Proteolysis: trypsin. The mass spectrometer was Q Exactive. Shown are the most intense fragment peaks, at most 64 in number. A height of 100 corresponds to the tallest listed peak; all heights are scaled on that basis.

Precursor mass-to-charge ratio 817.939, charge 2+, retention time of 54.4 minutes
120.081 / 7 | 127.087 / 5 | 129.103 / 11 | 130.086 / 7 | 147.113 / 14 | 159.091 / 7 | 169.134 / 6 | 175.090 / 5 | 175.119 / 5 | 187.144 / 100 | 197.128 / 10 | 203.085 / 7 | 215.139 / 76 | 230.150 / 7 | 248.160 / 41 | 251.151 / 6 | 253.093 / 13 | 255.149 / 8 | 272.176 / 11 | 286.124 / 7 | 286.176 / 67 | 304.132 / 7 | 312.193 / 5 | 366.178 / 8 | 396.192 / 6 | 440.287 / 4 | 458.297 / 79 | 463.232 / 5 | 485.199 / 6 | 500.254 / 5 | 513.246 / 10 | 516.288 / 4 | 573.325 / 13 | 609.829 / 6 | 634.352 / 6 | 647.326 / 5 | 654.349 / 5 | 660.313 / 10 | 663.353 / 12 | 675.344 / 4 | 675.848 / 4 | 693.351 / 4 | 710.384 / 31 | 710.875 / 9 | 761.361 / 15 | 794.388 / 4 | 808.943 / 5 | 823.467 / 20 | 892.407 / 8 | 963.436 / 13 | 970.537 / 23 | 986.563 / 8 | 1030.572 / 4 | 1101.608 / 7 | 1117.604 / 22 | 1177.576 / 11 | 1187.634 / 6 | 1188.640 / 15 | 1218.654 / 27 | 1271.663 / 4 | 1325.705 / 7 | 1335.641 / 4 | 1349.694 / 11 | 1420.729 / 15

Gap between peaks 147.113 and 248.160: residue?
The spacing of 101.047 matches threonine (T), whose residue mass is 101.048.

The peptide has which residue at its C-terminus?
Lysine, symbol K.

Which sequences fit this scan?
{"TLAMTFFIHDPITK": "90%"}

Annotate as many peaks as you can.
120.081 → immonium F
129.103 → y1-H2O
130.086 → y1-NH3
147.113 → y1
175.090 → internal AM-CO
187.144 → a2
197.128 → b2-H2O
203.085 → internal AM
215.139 → b2
230.150 → y2-H2O
248.160 → y2
251.151 → internal IH
253.093 → internal HD
286.124 → internal AMT-H2O
286.176 → b3
304.132 → internal AMT
312.193 → internal PIT
366.178 → internal IHD
396.192 → internal TFF
440.287 → y4-H2O
458.297 → y4
463.232 → internal IHDP
500.254 → b5-H2O
513.246 → internal FIHD
573.325 → y5
609.829 → y10++
647.326 → b6-H2O
675.344 → y11++
675.848 → y11++ 13C
693.351 → y6-NH3
710.384 → y6
710.875 → y12++
794.388 → b7-H2O
823.467 → y7
970.537 → y8
1117.604 → y9
1177.576 → b10
1218.654 → y10
1349.694 → y11
1420.729 → y12

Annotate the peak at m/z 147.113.
m/z: 147.113 | Ion: y1 | Description: the last residue (K), charge 1+

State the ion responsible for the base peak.
Assignment for m/z 187.144: a2, i.e. the first 2 residues (TL), charge 1+, minus CO.

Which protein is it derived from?
Glutamine synthetase (glnA, Q0RFE4), residues 87 to 100; it is shared, with other genes numbering 1.

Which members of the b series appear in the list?
b2, b3 and b10.